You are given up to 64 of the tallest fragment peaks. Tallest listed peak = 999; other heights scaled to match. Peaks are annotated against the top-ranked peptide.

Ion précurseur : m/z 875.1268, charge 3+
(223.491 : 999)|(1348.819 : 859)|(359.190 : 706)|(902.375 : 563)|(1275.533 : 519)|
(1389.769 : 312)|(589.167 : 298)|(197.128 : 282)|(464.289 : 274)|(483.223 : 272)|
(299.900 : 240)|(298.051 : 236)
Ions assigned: 359.190 is y3, 1348.819 is y13, 902.375 is b8, 1275.533 is b11, 197.128 is int PV
Candidate: NRDDAAC(+57.02)VIMEPVLANIGLVLPDK
P(correct): 60%
Observed mass: 2622.359 Da

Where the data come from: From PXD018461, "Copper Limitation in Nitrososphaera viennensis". The analysed material came from Nitrososphaera viennensis EN76. Conditions of this sample: strain: EN76; material: cells; treatment: copper limitation (TETA chelator); time: 13 days; extract: TRIzol protein extract. The proteins underwent trypsin digestion. The instrument was Q Exactive Plus. Note that fragments of known charge are reported as if singly charged.